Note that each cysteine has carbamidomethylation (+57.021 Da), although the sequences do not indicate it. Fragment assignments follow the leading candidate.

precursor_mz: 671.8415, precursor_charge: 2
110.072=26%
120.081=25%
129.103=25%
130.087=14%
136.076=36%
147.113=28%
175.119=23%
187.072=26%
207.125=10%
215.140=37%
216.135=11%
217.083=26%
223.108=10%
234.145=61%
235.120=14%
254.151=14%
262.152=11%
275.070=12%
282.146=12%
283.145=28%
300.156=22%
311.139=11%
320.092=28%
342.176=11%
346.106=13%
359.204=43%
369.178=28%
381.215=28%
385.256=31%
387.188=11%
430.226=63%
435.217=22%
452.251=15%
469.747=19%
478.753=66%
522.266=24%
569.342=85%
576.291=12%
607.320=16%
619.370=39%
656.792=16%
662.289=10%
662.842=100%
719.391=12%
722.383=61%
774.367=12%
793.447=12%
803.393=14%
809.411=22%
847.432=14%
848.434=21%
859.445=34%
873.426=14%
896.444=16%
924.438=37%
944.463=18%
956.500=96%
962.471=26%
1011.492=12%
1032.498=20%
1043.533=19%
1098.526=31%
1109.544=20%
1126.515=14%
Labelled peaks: 147.11: y1 +K, 234.15: y2 +S, 381.22: y3 +F, 452.25: y4 +A, 722.38: y7 +GNV, 859.45: y8 +H, 430.23: y8^2, 956.50: y9 +P, 478.75: y9^2, 1043.53: y10 +S, 522.27: y10^2, 607.32: y12^2 +GL, 187.07: b2 +Q[+0.9840]G, 300.16: b3 +L, 387.19: b4 +S, 962.47: b10, 1109.54: b11 +F, 129.10: y1-18, 130.09: y1-17, 216.14: y2-18, 469.75: y9-18^2, 282.15: b3-18, 369.18: b4-18, 873.43: b9-18, 944.46: b10-18, 662.84: precursor-18^2, 207.13: int(PH-28), 235.12: int(PH), 342.18: int(GNVA), 576.29: int(PHGNVA), 110.07: Imm-H, 120.08: Imm-F
Candidate peptides: {"Q[+0.9840]GLSPHGNVAFSK": 0.99}
Elemental formula: C59H91N17O19
Theoretical neutral mass: 1341.6677 Da
Precursor error: +0.5 ppm
Explained intensity: 57%
From protein: von Willebrand factor C and EGF domain-containing protein (VWCE, Q96DN2)
Species: Homo sapiens
Residues whose order the peaks leave open: G7-V9

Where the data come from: Source species: Homo sapiens. Enzyme: trypsin. Fragmentation used: HCD.